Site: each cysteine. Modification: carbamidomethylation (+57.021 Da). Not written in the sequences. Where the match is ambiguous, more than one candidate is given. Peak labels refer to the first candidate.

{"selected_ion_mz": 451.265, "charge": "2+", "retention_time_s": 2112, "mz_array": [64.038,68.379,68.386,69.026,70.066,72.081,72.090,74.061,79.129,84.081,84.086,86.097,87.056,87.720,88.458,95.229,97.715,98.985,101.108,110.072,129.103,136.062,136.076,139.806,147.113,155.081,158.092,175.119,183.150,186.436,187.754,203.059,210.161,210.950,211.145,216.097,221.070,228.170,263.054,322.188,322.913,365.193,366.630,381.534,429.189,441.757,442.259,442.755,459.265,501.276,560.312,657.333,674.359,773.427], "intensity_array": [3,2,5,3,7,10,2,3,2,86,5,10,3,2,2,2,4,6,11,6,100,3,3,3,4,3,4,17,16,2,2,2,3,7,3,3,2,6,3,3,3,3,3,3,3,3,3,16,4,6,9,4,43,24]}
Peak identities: {"y(1) +R": 175.119, "y(4) +NLG": 459.265, "y(5) +T": 560.312, "y(6) +N": 674.359, "y(7) +V": 773.427, "b(2) +KV": 228.170, "y(1)-17": 158.092, "y(6)-17": 657.333, "b(2)-18": 210.161, "b(2)-17": 211.145, "a(1)": 101.108, "parent-18^2+": 442.259, "parent-17^2+": 442.755, "imm(V)": 72.081, "imm(T)": 74.061, "imm(K-17)": 84.081, "imm(L/I)": 86.097, "imm(N)": 87.056}
Peptide matches:
1. KVNTNLGR	0.99
Molecular formula: C37H68N14O12
Bonds covered: 5 of 7
Measured neutral mass: 900.515 Da

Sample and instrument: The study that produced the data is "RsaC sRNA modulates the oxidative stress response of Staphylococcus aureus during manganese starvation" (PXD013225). The sample comes from Staphylococcus aureus. Conditions of this sample: material: cytoplasmic proteins; method: label-free nanoLC-MS/MS. Enzymatic digestion was performed using trypsin.